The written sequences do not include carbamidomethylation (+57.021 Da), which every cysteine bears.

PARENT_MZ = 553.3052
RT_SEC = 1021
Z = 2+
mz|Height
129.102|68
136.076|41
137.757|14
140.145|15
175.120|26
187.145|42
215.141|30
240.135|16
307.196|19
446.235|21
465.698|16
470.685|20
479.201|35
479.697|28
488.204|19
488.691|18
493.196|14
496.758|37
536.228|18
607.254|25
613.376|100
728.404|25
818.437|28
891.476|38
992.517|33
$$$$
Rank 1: ITYDPVNKR (98%)
Calculated mass: 1104.5928 Da; Precursor mass error: +2.8 ppm; Explained intensity: 55%; Bonds covered: 5 of 8; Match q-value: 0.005; Observed mass: 1104.596 Da; Order taken from the database: P5-K8
Fragment assignments: immonium Y at 136.076, y1 at 175.120, a2 at 187.145, b2 at 215.141, y5 2+ at 307.196, y7 2+ at 446.235, y8 2+ at 496.758, y5 at 613.376, y6 at 728.404, y7 at 891.476, y8 at 992.517

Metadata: The digestion used trypsin. The fragmentation method was HCD, and the measurements were made on LTQ Orbitrap Elite.